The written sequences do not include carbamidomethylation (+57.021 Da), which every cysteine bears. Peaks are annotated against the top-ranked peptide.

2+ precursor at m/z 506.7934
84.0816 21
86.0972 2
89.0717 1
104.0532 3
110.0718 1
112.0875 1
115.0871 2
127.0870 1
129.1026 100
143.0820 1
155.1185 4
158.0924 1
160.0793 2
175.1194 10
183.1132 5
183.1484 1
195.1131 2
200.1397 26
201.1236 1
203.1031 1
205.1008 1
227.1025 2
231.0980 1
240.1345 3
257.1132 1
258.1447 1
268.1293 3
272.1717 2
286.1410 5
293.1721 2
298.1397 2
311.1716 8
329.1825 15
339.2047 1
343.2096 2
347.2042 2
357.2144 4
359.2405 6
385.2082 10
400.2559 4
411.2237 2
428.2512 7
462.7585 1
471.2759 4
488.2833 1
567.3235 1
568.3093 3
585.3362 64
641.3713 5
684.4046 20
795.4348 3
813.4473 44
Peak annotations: Imm-K-17 = 84.0816 | Imm-L/I = 86.0972 | Imm-R-17 = 112.0875 | y1-17 = 158.0924 | y1 = 175.1194 | b2-17 = 183.1132 | b2 = 200.1397 | int(PE) = 227.1025 | int(KE-18) = 240.1345 | int(KE) = 258.1447 | y5(2+) = 293.1721 | int(PEA) = 298.1397 | b3-18 = 311.1716 | b3 = 329.1825 | int(KEV-18) = 339.2047 | int(KEV) = 357.2144 | y3 = 359.2405 | a4 = 400.2559 | b4-17 = 411.2237 | b4 = 428.2512 | y8-17(2+) = 462.7585 | y8(2+) = 471.2759 | y4 = 488.2833 | y5-18 = 567.3235 | y5-17 = 568.3093 | y5 = 585.3362 | y6 = 684.4046 | y7-18 = 795.4348 | y7 = 813.4473
Candidates, best first:
1. AKEVPEAIR (confident)
Formula: C44H77N13O14
Theoretical neutral mass: 1011.5713 Da
Error: +0.9 ppm
Backbone bonds with an ion: 7 of 8
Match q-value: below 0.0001
Observed mass: 1011.572 Da
Residues whose order the peaks leave open: A7-I8

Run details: The biological source of the sample is Paracoccus denitrificans PD1222. The sample: strain: PD1222; material: cells; time: mid-exponential phase; extract: SDS lysate, tryptic peptides (SP3). Enzyme used for proteolysis: trypsin. Recorded on Q Exactive.